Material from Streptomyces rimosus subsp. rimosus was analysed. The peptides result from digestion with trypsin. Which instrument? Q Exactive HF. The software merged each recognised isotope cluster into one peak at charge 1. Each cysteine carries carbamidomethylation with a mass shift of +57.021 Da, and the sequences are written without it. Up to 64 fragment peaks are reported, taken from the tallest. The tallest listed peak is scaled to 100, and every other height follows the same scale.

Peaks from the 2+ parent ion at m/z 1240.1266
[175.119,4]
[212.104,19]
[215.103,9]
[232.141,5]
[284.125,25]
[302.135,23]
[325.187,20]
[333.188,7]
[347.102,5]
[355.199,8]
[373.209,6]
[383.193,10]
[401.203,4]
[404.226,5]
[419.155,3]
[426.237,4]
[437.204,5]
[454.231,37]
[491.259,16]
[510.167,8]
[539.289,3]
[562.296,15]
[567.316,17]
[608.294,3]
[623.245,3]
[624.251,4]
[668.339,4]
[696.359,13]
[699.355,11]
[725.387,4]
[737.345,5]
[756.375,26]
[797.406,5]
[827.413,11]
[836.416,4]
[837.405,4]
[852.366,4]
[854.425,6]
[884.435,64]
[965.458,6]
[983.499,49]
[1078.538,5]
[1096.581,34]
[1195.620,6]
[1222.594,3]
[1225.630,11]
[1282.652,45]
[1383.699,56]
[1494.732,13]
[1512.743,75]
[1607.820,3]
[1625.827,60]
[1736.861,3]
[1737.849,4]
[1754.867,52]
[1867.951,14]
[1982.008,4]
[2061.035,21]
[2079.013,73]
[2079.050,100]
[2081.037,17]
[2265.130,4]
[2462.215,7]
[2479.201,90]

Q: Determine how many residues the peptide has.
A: 25 residues in total.

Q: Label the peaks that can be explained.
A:
ion	m/z
y1	175.119
internal PN	212.104
b2	215.103
y2	232.141
b3-18	284.125
b3	302.135
internal PNL	325.187
y3	333.188
a4	373.209
b4-18	383.193
b4	401.203
y4	404.226
internal PNLE	454.231
y5	491.259
y6	562.296
internal PNLEI	567.316
internal PNLEIE	696.359
y7	699.355
b7	725.387
y8	756.375
y9	827.413
b8-18	836.416
b8-17	837.405
b8	854.425
y10	884.435
y11	983.499
b10-18	1078.538
y12	1096.581
y13	1225.630
y14	1282.652
y15	1383.699
y16-18	1494.732
y16	1512.743
y17-18	1607.820
y17	1625.827
y18-18	1736.861
y18-17	1737.849
y18	1754.867
y19	1867.951
y20	1982.008
y21-18	2061.035
y21	2079.050

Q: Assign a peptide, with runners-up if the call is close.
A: VDSVPNLEIETGEIVGAGHASATGR
Match probability: 0.99
Lower-ranked matches: none